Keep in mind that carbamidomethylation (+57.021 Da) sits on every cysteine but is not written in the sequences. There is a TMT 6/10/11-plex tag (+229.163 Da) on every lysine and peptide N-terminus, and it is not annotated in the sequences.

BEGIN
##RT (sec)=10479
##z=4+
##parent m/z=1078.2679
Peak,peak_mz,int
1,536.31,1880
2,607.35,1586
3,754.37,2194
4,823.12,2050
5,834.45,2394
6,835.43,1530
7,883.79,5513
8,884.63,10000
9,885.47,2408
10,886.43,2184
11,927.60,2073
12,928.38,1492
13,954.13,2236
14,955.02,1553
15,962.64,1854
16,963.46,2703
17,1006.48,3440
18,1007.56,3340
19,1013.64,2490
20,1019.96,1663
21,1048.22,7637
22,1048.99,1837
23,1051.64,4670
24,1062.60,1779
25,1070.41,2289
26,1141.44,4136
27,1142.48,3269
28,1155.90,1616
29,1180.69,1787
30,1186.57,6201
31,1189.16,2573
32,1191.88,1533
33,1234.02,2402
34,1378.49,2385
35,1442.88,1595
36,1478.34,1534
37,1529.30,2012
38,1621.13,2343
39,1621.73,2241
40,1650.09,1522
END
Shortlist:
#1 DAEALAAAQQHFNAVSAGLSSNEDGAEATLAGQMM(ox)ACK [80%]
#2 DAEALAAAQQHFNAVSAGLSSNEDGAEATLAGQM(ox)MACK [10%]
Protein match: Structural maintenance of chromosomes protein 2 (SMC2, O95347) | Organism: Homo sapiens
Interpreted peaks (first sequence):
- y2, 536.31
- y3, 607.35
- y4, 754.37
- y6, 1013.64
- y7, 1070.41
- y8, 1141.44
- b14 2+, 834.45
- b15 2+, 883.79
- b16 2+, 927.60
- b17 2+, 963.46
- b19 2+, 1048.22
- b22 2+, 1191.88
- b26 2+, 1378.49
- b27 2+, 1442.88
- b28 2+, 1478.34
- b10-H2O, 1180.69
- b31 2+ or y29 2+, 1621.13
- y8 13C, 1142.48

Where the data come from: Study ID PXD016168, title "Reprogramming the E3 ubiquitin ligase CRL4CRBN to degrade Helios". Sample organism: Homo sapiens. Experimental condition: run type: fraction series; strain: Jurkat; material: cells; health: T-cell acute lymphoblastic leukemia cell line; time: 4 hours; tmt channels: vehicle (DMSO) x3, ALV1 1 µM, ALV2 1 µM; fraction: 1. Protein digestion was performed with trypsin. Acquired on Orbitrap Fusion Lumos with CID. The fragment scans are low resolution (about ±0.5 m/z).